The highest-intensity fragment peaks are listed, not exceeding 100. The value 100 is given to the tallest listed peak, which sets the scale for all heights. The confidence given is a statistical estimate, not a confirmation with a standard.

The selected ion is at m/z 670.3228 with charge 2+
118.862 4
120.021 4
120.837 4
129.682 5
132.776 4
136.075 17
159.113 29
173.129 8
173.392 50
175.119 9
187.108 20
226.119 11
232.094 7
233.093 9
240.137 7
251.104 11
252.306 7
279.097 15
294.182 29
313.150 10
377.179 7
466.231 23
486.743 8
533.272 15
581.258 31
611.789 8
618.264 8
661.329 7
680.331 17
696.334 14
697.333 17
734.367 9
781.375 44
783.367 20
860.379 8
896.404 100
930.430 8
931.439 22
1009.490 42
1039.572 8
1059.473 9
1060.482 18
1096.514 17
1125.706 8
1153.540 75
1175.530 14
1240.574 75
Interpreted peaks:
y2+: 294.182
y4+: 466.231
y5+: 581.258
y6+: 680.331
y7+: 781.375
y8+: 896.404
y9+: 1009.490
y10+: 1096.514
y11+: 1153.540
y12+: 1240.574
b2+: 187.108
b10+: 931.439
y12-H2O++: 611.789
b3-H2O+: 226.119
b4-H2O+: 313.150
b12-H2O+: 1175.530
a2+: 159.113
int(SGS): 232.094
Match: VSGSLN(+0.98)TVDGN(+0.98)FK
Confidence: confident, 99%
Modifications: deamidation on N6 and deamidation on N11; Elemental formula: C57H90N14O23; Monoisotopic mass: 1338.6303 Da; Precursor mass error: +0.5 ppm; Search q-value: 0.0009; Neutral mass: 1338.631 Da; Stretches of unproven order: F12-K13

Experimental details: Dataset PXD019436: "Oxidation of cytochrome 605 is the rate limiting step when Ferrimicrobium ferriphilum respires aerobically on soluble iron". The sample is from Ferrimicrobium acidiphilum DSM 19497. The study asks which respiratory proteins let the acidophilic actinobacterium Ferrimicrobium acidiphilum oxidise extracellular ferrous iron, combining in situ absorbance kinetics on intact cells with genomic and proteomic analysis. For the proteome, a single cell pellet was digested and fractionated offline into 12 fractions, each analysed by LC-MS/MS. Conditions of this sample: run type: fraction series; strain: DSM 19497; material: cells; fraction: basic reverse phase fraction 04. The proteins had been digested by trypsin. Mass spectrometer Orbitrap Fusion, fragmentation HCD.